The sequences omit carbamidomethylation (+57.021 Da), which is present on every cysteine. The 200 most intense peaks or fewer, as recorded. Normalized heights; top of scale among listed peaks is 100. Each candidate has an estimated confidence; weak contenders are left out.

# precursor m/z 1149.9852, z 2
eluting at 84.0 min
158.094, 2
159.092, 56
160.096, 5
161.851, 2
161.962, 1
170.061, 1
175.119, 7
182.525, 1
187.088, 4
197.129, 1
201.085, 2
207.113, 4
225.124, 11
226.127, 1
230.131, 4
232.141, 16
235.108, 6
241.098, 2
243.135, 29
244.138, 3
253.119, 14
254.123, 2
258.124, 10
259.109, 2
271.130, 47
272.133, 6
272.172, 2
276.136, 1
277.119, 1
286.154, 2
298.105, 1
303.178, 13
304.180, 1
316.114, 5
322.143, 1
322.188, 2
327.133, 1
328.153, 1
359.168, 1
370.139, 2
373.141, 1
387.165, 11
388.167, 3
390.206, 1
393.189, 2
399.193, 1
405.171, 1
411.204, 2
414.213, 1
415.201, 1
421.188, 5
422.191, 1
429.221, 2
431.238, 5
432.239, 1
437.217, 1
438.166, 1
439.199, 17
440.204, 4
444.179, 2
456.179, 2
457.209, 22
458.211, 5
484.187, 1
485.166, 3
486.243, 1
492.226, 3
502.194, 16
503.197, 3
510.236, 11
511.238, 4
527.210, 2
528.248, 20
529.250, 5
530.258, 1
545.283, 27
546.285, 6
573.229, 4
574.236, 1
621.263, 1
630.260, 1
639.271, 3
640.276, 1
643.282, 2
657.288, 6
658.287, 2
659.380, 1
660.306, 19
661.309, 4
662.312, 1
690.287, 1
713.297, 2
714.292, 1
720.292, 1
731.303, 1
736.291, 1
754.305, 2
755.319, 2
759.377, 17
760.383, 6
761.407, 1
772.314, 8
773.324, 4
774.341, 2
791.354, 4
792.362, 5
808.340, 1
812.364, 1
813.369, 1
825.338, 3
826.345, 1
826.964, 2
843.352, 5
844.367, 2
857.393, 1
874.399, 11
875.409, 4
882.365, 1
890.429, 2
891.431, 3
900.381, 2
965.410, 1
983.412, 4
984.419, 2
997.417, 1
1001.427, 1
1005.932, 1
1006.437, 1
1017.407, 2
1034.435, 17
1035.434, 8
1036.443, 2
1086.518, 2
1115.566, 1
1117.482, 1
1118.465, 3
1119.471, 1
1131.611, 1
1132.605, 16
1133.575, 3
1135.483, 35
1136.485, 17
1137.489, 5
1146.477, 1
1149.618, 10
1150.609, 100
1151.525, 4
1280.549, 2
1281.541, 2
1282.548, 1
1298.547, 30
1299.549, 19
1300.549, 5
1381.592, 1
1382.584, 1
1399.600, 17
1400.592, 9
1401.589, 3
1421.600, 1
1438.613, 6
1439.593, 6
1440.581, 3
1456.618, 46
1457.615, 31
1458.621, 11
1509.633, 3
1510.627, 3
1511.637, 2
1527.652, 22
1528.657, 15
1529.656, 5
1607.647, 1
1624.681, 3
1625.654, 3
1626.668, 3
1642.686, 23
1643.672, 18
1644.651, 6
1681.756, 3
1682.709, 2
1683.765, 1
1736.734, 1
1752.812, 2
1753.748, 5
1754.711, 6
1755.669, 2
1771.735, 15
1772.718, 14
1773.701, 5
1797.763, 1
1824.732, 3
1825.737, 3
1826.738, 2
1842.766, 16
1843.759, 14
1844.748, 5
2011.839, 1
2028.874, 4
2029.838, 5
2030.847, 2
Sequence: [+42.0106]-EVWAEDAGTYTCDVDNQAGR
Conf.: 0.80
Interpreted peaks: 158.094 is y1-NH3 | 159.092 is imm W | 160.096 is imm W isotope | 175.119 is y1 | 230.131 is int. WA-CO | 232.141 is y2 | 243.135 is a2 | 244.138 is a2 isotope | 253.119 is b2-H2O | 254.123 is b2-H2O isotope | 258.124 is int. WA | 271.130 is b2 | 272.133 is b2 isotope | 286.154 is y3-NH3 | 298.105 is int. AED-H2O | 303.178 is y3 | 304.180 is y3 isotope | 316.114 is int. AED | 322.143 is int. GTY | 387.165 is int. WAE | 388.167 is int. WAE isotope | 414.213 is y4-NH3 | 429.221 is a3 | 431.238 is y4 | 432.239 is y4 isotope | 439.199 is b3-H2O | 440.204 is b3-H2O isotope | 457.209 is b3 | 458.211 is b3 isotope | 502.194 is int. WAED | 503.197 is int. WAED isotope | 510.236 is b4-H2O | 511.238 is b4-H2O isotope | 528.248 is b4 | 529.250 is b4 isotope | 530.258 is b4 2nd isotope | 545.283 is y5 | 546.285 is y5 isotope | 639.271 is b5-H2O | 640.276 is b5-H2O isotope | 643.282 is y6-NH3 | 657.288 is b5 | 658.287 is b5 isotope | 660.306 is y6 | 661.309 is y6 isotope | 662.312 is y6 2nd isotope | 720.292 is y13-NH3^2+ | 754.305 is b6-H2O | 755.319 is y14-H2O^2+ | 759.377 is y7 | 760.383 is y7 isotope | 772.314 is b6 | 773.324 is b6 isotope | 825.338 is b7-H2O | 826.345 is b7-H2O isotope | 843.352 is b7 | 874.399 is y8 | 875.409 is y8 isotope | 882.365 is b8-H2O | 900.381 is b8 | 983.412 is b9-H2O | 984.419 is b9-H2O isotope | 1001.427 is b9 | 1005.932 is y18-H2O^2+ | 1006.437 is y18-H2O^2+ isotope | 1017.407 is y9-NH3 | 1034.435 is y9 | 1035.434 is y9 isotope | 1036.443 is y9 2nd isotope | 1117.482 is y10-H2O | 1118.465 is y10-NH3 | 1119.471 is y10-NH3 isotope | 1135.483 is y10 | 1136.485 is y10 isotope | 1137.489 is y10 2nd isotope | 1146.477 is b10-H2O | 1280.549 is y11-H2O | 1281.541 is y11-H2O isotope | 1282.548 is y11-H2O 2nd isotope | 1298.547 is y11 | 1299.549 is y11 isotope | 1300.549 is y11 2nd isotope | 1381.592 is y12-H2O | 1382.584 is y12-NH3 | 1399.600 is y12 | 1400.592 is y12 isotope | 1401.589 is y12 2nd isotope | 1438.613 is y13-H2O | 1439.593 is y13-NH3 | 1456.618 is y13 | 1457.615 is y13 isotope | 1458.621 is y13 2nd isotope | 1509.633 is y14-H2O | 1510.627 is y14-H2O isotope | 1511.637 is y14-H2O 2nd isotope | 1527.652 is y14 | 1528.657 is y14 isotope | 1529.656 is y14 2nd isotope | 1624.681 is y15-H2O | 1625.654 is y15-NH3 | 1626.668 is y15-NH3 isotope | 1642.686 is y15 | 1754.711 is b15 | 1771.735 is y16 | 1824.732 is y17-H2O | 1825.737 is y17-H2O isotope | 1826.738 is y17-H2O 2nd isotope | 1842.766 is y17 | 1843.759 is y17 isotope | 1844.748 is y17 2nd isotope | 2011.839 is y18-NH3

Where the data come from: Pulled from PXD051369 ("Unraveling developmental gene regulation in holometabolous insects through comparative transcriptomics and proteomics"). The sample was sourced from Bombyx mori. Experimental condition: material: whole animal; time: pupa, day 3 post-pupation; stage: pupa. Proteins were subjected to digestion with trypsin. The instrument in this experiment was Orbitrap Exploris 480; ions were fragmented by HCD.